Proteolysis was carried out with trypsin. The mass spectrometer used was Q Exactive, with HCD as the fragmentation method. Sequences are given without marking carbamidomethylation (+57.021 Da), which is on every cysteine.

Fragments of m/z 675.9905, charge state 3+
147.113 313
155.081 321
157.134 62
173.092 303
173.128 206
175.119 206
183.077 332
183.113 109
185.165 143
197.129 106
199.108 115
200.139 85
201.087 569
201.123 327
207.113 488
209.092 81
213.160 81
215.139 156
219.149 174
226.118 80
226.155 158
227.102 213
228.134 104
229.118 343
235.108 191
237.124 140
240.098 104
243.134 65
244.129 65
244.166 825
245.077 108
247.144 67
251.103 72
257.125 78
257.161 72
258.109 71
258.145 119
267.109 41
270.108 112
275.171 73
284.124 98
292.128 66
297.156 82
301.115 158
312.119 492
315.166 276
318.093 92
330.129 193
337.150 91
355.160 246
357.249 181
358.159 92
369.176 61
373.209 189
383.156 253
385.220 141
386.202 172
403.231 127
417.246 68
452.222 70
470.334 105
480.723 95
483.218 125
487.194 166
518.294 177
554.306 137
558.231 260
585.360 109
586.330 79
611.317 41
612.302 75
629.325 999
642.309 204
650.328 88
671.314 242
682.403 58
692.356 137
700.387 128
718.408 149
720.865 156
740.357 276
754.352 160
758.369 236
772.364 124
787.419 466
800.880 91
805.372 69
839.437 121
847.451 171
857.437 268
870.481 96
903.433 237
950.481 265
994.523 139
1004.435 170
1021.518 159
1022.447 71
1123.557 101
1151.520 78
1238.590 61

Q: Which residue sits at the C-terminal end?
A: K, lysine.

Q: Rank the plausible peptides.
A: GYHEAITYSFVEPEQQK
Confidence: very high

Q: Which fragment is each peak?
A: 147.11 (y1) | 257.16 (y2-H2O) | 258.15 (y2-NH3) | 275.17 (y2) | 315.17 (y5²⁺) | 337.15 (int PEQ-H2O) | 355.16 (int PEQ) | 385.22 (y3-H2O) | 386.20 (y3-NH3) | 403.23 (y3) | 483.22 (int PEQQ) | 487.19 (b4) | 558.23 (b5) | 611.32 (y5-H2O) | 612.30 (y5-NH3) | 629.33 (y5) | 671.31 (b6) | 740.36 (y6-H2O) | 754.35 (b7-H2O) | 758.37 (y6) | 772.36 (b7) | 857.44 (y7) | 903.43 (y15²⁺) | 1151.52 (b10-H2O)

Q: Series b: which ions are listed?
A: b4, b5, b6 and b7.